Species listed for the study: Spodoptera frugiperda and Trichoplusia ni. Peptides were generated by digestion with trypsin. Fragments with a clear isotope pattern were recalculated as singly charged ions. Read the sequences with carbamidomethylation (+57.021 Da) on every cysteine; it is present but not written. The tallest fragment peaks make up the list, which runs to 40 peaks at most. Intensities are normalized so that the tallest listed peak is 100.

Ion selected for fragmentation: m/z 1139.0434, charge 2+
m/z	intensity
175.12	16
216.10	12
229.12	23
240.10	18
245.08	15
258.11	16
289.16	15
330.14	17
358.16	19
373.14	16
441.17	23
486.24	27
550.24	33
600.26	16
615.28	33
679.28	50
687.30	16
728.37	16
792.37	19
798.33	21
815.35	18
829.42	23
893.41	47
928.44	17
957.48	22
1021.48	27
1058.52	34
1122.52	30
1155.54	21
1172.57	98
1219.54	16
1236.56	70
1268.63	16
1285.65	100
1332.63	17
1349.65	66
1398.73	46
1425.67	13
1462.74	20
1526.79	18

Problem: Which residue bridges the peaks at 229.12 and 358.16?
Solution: The interval measures 129.04 and matches glutamate (E), residue mass 129.04.

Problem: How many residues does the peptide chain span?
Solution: Length: 19 residues.

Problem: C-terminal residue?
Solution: Arginine, symbol R.

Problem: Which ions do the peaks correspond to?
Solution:
1285.65,y11-CH4SO
1172.57,y10-CH4SO
1236.56,y10
1349.65,y11
679.28,y5
893.41,y7
1398.73,y12-CH4SO
1058.52,y9-CH4SO
550.24,y4
615.28,y5-CH4SO
1122.52,y9
486.24,y4-CH4SO
1021.48,y8
829.42,y7-CH4SO
229.12,b2
957.48,y8-CH4SO
798.33,b7-NH3
1462.74,y12
358.16,b3
792.37,y6
240.10,EQ-H2O internal
1526.79,y13-CH4SO
815.35,b7
928.44,b8
330.14,QNS internal
1332.63,y11-NH3
687.30,b6
728.37,y6-CH4SO
373.14,DEQ internal
1219.54,y10-NH3
175.12,y1
258.11,EQ internal
600.26,b5
245.08,DE internal
289.16,y2
216.10,SQ internal

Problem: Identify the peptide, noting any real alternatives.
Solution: LDEQNSQIINTQTIENM[Oxidation]NR
Reliability: confident
Other contenders: none close

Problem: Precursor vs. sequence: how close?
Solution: Referenced to the computed m/z of 1139.0424, the error is +0.9 ppm.

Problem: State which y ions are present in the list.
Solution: y1, y2, y4, y5, y6, y7, y8, y9, y10, y11 and y12.

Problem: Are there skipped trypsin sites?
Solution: Count: 0.

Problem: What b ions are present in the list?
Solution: b2, b3, b5, b6, b7 and b8.